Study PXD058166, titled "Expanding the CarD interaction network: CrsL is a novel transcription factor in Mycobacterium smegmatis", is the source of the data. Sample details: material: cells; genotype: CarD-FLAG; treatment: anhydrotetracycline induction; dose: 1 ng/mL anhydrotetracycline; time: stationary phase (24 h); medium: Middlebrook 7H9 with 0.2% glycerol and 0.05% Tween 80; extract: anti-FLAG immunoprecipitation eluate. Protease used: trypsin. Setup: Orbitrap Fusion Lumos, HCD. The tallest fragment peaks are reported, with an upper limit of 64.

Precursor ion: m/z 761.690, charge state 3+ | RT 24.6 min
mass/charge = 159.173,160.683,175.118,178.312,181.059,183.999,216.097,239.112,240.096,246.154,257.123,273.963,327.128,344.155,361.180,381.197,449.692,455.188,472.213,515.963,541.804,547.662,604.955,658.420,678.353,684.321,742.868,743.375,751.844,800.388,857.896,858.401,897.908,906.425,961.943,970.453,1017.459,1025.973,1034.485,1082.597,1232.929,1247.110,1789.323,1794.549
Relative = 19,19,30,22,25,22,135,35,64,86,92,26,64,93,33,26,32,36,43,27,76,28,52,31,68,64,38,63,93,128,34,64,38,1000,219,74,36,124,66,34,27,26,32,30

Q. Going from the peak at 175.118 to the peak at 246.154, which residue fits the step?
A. Subtraction gives 71.036, which matches the residue mass of alanine (A) (71.037).

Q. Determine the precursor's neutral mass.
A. Using (m/z − 1.00728) × 3, the mass is 2282.048 Da.

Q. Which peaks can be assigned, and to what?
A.
- 175.118: y_1
- 246.154: y_2
- 1082.597: y_10
- 541.804: y_10++
- 678.353: y_13++
- 742.868: y_14++
- 800.388: y_15++
- 857.896: y_16++
- 970.453: y_18++
- 1034.485: y_19++
- 216.097: b_2
- 344.155: b_3
- 472.213: b_4
- 961.943: y_18-NH3++
- 1025.973: y_19-NH3++
- 327.128: b_3-NH3
- 455.188: b_4-NH3
- 257.123: internal-QQ
- 743.375: y_14++ 13C
- 858.401: y_16++ 13C

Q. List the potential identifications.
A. SQQQPDDESADALRQAAPEAR (very strong)

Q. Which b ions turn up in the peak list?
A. b2, b3 and b4.

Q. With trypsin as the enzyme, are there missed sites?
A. The peptide has 1, after R14.

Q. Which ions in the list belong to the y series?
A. y1, y2, y10, y13, y14, y15, y16, y18 and y19.